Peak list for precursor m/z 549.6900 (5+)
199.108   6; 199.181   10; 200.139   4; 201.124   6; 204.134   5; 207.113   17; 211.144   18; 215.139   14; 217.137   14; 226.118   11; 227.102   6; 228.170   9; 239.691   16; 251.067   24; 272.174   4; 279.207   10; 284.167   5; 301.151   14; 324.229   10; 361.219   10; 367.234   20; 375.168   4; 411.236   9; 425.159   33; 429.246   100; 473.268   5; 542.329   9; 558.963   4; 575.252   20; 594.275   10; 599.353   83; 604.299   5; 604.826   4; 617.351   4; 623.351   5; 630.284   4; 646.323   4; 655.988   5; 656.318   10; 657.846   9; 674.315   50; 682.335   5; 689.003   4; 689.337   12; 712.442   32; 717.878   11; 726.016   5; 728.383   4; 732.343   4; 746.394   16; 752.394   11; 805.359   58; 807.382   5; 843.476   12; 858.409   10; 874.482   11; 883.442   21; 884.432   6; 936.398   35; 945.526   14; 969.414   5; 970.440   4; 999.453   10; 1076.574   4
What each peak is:
b2-NH3 211.14
b2 228.17
y8++ 473.27
y10++ 604.30
y5 617.35
y16+++ 655.99
y16+++ M+1 656.32
y17+++ 689.00
y6-H2O 728.38
y6 746.39
y7 874.48
y8 945.53
y9 1076.57
Best candidate: VKPLLQ(deam)VSRQEEEMMAKEEELVK (0.45); alternatively VKPLLQVSRQ(deam)EEEMMAKEEELVK (0.35); alternatively VKPLLQVSRQEEEMMAKEEELVK with an M+1 precursor (0.10)
Source protein: Myosin-9 (MYH9, P35579); Location: 834-856; Species: Homo sapiens

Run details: The sample was sourced from Homo sapiens. The peptides result from digestion with trypsin. The fragmentation method was HCD.